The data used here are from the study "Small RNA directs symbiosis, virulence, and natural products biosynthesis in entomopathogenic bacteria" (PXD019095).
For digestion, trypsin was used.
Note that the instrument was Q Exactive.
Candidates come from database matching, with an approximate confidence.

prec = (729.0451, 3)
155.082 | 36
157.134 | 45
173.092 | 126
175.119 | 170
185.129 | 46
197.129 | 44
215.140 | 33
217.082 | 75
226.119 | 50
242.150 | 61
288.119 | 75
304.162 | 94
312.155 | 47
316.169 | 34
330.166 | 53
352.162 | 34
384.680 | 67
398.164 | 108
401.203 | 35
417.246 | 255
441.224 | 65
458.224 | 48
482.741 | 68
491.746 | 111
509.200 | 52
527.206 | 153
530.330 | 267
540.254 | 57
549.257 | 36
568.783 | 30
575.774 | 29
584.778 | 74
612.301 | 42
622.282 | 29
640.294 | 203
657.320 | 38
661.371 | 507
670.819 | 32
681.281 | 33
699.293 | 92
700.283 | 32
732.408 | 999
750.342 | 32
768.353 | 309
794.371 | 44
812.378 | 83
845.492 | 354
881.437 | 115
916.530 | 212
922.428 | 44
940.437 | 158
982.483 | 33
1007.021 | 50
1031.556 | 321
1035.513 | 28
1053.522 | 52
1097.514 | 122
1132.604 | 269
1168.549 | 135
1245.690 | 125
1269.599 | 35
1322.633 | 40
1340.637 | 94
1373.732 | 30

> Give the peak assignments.
mz,ion
732.408,y6
661.371,y5
845.492,y7
1031.556,y9
1132.604,y10
530.330,y4
417.246,y3
916.530,y8
175.119,y1
940.437,b10
527.206,PGAGDE internal
173.092,b2
1245.690,y11
398.164,PGAGD internal
1340.637,b14
304.162,y2
699.293,b8
812.378,b9
217.082,TD internal
288.119,TDA internal
242.150,a3
330.166,LTD internal
1053.522,b11
1007.021,y19++
226.119,APG internal
458.224,QLTD internal
312.155,LTD-H2O internal
185.129,AI internal
157.134,AI-CO internal
794.371,b9-H2O
197.129,LT-H2O internal
922.428,b10-H2O
1322.633,b14-H2O
155.082,b2-H2O
1269.599,b13
401.203,LTDA internal
316.169,IAM internal
681.281,b8-H2O
215.140,LT internal
1035.513,b11-H2O

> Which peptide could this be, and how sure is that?
TAPGAGDEIQLTDAIAMLIER 0.99

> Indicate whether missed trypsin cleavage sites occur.
No missed sites.